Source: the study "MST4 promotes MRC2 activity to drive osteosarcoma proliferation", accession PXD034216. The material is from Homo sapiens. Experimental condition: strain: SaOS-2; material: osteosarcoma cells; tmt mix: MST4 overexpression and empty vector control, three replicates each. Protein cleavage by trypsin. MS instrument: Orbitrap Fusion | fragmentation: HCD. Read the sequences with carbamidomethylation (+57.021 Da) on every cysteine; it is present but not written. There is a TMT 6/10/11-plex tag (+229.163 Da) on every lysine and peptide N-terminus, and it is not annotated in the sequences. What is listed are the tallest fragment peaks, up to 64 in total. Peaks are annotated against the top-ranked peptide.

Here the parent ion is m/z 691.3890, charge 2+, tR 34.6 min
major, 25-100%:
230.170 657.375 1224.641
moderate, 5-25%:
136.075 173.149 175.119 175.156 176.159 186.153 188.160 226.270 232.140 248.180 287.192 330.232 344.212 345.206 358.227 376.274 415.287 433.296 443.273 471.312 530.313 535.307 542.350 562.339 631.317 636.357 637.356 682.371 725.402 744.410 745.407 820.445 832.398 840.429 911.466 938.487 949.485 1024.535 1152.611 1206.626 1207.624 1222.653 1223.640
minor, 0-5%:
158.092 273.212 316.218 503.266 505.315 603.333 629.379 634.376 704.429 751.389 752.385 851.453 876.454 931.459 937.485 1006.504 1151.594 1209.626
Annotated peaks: 136.075 = imm Y; 230.170 = tag ion; 287.192 = b1+; 330.232 = a2+; 358.227 = b2+; 376.274 = y1+; 415.287 = y2-H2O+; 433.296 = y2+; 471.312 = b3+; 542.350 = b4+; 562.339 = y3+; 629.379 = a5+; 657.375 = b5+; 725.402 = y4+; 820.445 = b6+; 840.429 = y5+; 911.466 = y6+; 949.485 = b7+; 1006.504 = b8+
Interpretation: GALADYEGK (confidence 0.99)
Mass error: -1.5 ppm
Bond coverage: 8 of 8
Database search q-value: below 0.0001
Observed mass: 1380.763 Da
Order not fixed by the main ion series: none